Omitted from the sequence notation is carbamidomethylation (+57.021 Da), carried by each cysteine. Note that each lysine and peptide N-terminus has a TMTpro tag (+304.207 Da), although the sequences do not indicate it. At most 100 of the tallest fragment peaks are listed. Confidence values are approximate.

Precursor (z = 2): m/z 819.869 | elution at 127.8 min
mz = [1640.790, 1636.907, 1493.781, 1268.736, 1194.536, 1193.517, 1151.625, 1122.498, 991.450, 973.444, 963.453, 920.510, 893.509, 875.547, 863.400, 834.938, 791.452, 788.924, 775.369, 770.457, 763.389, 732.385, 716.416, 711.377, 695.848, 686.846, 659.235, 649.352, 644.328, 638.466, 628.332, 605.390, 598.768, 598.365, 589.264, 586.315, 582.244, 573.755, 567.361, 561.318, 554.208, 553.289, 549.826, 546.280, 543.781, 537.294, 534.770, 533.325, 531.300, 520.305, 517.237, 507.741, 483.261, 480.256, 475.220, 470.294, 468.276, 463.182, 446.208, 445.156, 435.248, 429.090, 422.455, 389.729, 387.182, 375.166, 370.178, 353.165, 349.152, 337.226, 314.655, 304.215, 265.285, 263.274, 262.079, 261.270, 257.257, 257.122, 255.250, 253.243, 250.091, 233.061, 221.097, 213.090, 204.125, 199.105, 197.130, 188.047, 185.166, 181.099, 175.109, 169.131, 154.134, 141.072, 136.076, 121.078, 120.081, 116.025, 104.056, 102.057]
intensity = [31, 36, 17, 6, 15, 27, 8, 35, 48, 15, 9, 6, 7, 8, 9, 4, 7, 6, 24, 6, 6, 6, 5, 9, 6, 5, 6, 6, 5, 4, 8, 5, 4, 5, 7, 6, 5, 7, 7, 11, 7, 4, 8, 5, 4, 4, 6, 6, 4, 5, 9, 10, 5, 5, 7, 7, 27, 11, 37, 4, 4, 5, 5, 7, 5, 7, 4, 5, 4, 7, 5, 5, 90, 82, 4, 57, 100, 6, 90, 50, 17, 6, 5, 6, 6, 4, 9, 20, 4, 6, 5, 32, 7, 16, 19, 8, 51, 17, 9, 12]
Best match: YCFSEMAPVCA (confidence 99%)
Cleavages seen: 6 of 10
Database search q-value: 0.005
Residues whose order the peaks leave open: C2-F3, S4-E5, V9-A11
Peak annotations: {"imm(F)": 120.081, "imm(Y)": 136.076, "y3": 349.152, "y4": 446.208, "b1": 468.276, "y5": 517.237, "b3": 775.369, "a5": 963.453, "b5-H2O": 973.444, "b5": 991.450, "b6": 1122.498, "b7": 1193.517}

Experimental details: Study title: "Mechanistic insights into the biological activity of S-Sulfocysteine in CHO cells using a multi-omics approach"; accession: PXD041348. The sample was taken from Cricetulus griseus. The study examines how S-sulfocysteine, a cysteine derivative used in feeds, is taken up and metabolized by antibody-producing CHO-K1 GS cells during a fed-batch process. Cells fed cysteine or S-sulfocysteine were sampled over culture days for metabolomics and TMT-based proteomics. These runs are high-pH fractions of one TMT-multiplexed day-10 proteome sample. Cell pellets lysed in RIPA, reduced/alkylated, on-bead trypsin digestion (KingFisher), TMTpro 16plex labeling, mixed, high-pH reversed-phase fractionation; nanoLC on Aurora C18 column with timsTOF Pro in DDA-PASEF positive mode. Sample details: run type: fraction series; strain: CHO-K1 GS; material: cells; extract: tryptic peptides, high pH reversed-phase fraction; fraction: fraction 2. Digestion of the proteins employed trypsin. Source instrument: timsTOF Pro.